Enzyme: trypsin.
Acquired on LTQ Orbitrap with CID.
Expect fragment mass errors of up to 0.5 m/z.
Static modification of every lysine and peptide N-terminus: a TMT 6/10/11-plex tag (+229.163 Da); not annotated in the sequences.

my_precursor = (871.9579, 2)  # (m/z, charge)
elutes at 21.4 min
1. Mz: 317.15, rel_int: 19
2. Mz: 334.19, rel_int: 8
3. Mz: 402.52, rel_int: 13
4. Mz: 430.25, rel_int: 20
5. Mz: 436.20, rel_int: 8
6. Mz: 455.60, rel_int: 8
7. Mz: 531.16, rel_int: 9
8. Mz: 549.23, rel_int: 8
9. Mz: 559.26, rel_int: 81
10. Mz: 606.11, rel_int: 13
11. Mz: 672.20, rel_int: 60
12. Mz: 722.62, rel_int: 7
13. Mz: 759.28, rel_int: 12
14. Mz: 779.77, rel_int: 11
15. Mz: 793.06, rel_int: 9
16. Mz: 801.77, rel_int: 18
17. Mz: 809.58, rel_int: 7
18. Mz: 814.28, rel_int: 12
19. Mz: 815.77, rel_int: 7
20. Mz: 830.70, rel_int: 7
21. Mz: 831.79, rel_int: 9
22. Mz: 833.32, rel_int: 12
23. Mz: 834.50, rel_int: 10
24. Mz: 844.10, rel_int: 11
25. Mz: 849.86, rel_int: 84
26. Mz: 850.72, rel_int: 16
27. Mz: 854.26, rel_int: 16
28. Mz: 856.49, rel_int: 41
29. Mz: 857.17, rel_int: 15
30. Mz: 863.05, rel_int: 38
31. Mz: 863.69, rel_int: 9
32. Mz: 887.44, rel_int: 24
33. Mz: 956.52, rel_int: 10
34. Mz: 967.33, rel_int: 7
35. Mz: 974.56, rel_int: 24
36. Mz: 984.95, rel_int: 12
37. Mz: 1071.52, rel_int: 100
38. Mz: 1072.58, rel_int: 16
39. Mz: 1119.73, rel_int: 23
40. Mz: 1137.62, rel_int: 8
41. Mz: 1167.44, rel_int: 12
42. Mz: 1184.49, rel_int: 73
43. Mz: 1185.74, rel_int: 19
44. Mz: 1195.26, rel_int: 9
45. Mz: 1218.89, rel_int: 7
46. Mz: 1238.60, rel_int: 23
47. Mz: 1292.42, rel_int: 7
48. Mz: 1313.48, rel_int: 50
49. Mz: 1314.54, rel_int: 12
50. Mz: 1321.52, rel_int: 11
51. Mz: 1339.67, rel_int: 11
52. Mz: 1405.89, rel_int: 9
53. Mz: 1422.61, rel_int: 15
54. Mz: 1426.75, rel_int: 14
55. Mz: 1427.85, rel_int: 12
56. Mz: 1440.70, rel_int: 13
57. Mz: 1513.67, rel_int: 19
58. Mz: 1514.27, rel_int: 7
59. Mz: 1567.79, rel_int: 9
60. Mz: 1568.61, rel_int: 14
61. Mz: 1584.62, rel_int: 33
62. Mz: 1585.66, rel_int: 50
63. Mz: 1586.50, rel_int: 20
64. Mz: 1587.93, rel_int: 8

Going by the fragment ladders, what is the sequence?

Converting the precursor at m/z 871.9579 (2+) to neutral mass gives 1741.901 Da.

y series | from C-terminus | start H2O + H+ (19.018):
y? 606.11: +587.09 = unidentified residues
y? 856.49: +250.38 = a gap consistent with C + F, or C + M(+15.99), or H + L/I, or S + Y
y? 1071.52: +215.03 = a gap consistent with N + T, or Q + S
y? 1184.49: +112.97 = L/I
y? 1313.48: +128.99 = E
y? 1426.75: +113.27 = L/I
From the last y ion to the whole peptide (MH+): 316.16 = S with the terminal +229.16

b series | from N-terminus | start H+ (1.007):
b1 317.15: +316.14 = S with the terminal +229.16
b2 430.25: +113.10 = L/I
b3 559.26: +129.01 = E
b4 672.20: +112.94 = L/I
b5 759.28: +87.08 = S
b6 887.44: +128.16 = Q
b7 974.56: +87.12 = S
b8 1137.62: +163.06 = Y
b9 1238.60: +100.98 = T
b10 1339.67: +101.07 = T
b11 1440.70: +101.03 = T
b12 1568.61: +127.91 = Q
Difference between MH+ less water and the last b ion: 156.29 = R

The sequence assigned to this spectrum is SLEISQSYTTTQR, and its computed mass is 1741.905 Da. The mass differences alone cannot distinguish L from I.

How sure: firm, 99%
Fragment matches: y(9) 1071.52; b(3) 559.26; y(10) 1184.49; b(4) 672.20; y(11) 1313.48; y(7) 856.49; prec-H2O++ 863.05; b(6) 887.44; b(7) 974.56; b(9) 1238.60; b(2) 430.25; b(1) 317.15; y(9) 13C 1072.58; b(11)-H2O 1422.61; y(12) 1426.75; b(12) 1568.61; y(5) 606.11; b(11) 1440.70; y(12) 13C 1427.85; y(11) 13C 1314.54; b(5) 759.28; y(10)-NH3 1167.44; b(10)-H2O 1321.52; b(10) 1339.67; b(7)-H2O 956.52; a(3) 531.16; b(8) 1137.62; y(8)-NH3 967.33